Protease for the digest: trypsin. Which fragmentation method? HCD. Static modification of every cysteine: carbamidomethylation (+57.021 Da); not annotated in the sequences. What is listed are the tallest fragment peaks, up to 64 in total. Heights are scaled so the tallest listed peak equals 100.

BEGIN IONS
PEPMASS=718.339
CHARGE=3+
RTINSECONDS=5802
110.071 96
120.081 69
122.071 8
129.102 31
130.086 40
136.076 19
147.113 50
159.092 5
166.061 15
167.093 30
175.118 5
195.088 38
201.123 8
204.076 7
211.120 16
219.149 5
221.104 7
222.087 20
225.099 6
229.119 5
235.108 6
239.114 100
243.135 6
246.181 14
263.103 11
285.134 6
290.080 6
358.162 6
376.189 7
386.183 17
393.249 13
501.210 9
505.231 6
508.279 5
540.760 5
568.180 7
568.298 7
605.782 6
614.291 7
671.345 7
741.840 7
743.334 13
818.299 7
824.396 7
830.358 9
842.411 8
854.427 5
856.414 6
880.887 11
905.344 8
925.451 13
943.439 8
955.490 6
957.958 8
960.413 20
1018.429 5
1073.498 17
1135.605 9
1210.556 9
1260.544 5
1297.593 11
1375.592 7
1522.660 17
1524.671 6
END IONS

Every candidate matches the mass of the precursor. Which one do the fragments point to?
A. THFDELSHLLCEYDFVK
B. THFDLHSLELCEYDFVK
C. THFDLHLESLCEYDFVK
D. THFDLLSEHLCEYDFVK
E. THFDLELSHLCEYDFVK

Answer: E
Matched b and y ions: 16 for A, 15 for B, 15 for C, 18 for D and 20 for E.

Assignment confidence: firm, 99%
Fragment matches: 147.11: y(1), 246.18: y(2), 393.25: y(3), 508.28: y(4), 671.35: y(5), 960.41: y(7), 1073.50: y(8), 1210.56: y(9), 605.78: y(9)²⁺, 1297.59: y(10), 957.96: y(15)²⁺, 239.11: b(2), 386.18: b(3), 501.21: b(4), 614.29: b(5), 743.33: b(6), 856.41: b(7), 540.76: b(9)²⁺, 741.84: b(12)²⁺, 880.89: b(14)²⁺, 129.10: y(1)-H2O, 130.09: y(1)-NH3, 221.10: b(2)-H2O, 925.45: b(8)-H2O, 211.12: a(2), 201.12: internal LS, 225.10: internal SH, 229.12: internal DL, 235.11: internal FD-CO, 243.14: internal LE, 263.10: internal FD, 285.13: internal HF, 290.08: internal CE, 358.16: internal DLE, 376.19: internal FDL, 505.23: internal FDLE, 110.07: immonium H, 120.08: immonium F, 136.08: immonium Y